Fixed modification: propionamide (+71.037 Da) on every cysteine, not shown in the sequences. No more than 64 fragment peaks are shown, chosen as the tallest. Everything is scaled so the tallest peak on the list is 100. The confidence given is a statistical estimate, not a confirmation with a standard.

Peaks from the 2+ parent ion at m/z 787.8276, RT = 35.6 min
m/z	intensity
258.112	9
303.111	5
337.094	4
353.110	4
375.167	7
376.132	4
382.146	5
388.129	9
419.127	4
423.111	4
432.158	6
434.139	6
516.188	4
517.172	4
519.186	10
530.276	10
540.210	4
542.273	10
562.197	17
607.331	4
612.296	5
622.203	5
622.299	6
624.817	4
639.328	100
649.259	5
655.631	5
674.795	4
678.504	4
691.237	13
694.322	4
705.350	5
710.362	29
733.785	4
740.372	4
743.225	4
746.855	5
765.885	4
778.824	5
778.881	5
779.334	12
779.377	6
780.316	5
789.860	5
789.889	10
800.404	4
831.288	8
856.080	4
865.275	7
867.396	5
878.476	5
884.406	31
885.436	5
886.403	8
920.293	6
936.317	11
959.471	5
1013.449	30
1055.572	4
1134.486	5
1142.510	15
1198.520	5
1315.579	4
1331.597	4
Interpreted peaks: 303.111 CQ internal, 432.158 CQE internal, 434.139 b4, 519.186 SCQE internal, 542.273 y4, 562.197 b5, 622.299 y5-NH3, 639.328 y5, 691.237 b6, 710.362 y6, 778.824 prec-H2O++, 865.275 b7, 867.396 y7-NH3, 884.406 y7, 936.317 b8, 1013.449 y8, 1315.579 y10
Top candidate: GDSCQECAPGFYR
Confidence in the match: firm, 99%
Also possible: none
Modified residues: only the fixed ones
Formula: C65H95N19O23S2
Calculated mass: 1573.6290 Da
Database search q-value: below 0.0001
Source protein: Laminin subunit alpha-5 (LAMA5, O15230)
Position in protein: 1839-1851
Taxon: Homo sapiens
Stretches of unproven order: G1-S3, G10-R13

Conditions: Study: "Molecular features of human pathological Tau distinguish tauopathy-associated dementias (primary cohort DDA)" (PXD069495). Taxon: Homo sapiens. Proteolysis was carried out with trypsin. Spectrometer: timsTOF Pro.